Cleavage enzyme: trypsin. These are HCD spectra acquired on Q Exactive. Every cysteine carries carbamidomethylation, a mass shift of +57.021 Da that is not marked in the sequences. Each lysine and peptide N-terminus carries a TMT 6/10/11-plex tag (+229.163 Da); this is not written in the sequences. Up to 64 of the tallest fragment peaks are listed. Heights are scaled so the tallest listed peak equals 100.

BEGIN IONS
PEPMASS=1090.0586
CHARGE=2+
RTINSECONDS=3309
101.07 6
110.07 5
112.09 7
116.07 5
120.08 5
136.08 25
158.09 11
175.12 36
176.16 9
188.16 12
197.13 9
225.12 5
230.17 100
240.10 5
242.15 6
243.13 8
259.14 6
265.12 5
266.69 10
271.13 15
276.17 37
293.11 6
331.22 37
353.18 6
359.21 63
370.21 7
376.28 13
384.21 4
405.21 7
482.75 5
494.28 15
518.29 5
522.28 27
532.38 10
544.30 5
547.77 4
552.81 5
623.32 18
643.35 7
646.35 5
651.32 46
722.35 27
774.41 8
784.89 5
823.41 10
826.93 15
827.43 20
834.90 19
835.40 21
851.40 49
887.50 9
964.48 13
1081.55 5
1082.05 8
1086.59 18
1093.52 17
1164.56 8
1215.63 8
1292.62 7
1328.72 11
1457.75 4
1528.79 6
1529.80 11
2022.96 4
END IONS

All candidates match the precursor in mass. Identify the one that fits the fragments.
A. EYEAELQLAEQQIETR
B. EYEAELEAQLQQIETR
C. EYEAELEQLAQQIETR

Which one? B, EYEAELEAQLQQIETR. The number of matched b and y ions is 17 for A, 21 for B and 18 for C.

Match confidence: very high, 99%
Annotation:
ion	m/z
y1+	175.12
y2+	276.17
y3+	405.21
y4+	518.29
y5+	646.35
y6+	774.41
y7+	887.50
y9+	1086.59
y10+	1215.63
y11+	1328.72
y12+	1457.75
y13+	1528.79
b1+	359.21
b2+	522.28
b3+	651.32
b4+	722.35
b5+	851.40
b6+	964.48
b7+	1093.52
b8+	1164.56
b9+	1292.62
y1-NH3+	158.09
y2-NH3+	259.14
a1+	331.22
a2+	494.28
a3+	623.32
a5+	823.41
p-NH3++	1081.55
EL-H2O internal	225.12
QL internal	242.15
EL internal	243.13
YE-CO internal	265.12
YE internal	293.11
QLQ internal	370.21
Q immonium	101.07
R-NH3 immonium	112.09
Y immonium	136.08
cleaved tag	230.17
p-NH3++ iso1	1082.05
y13+ iso1	1529.80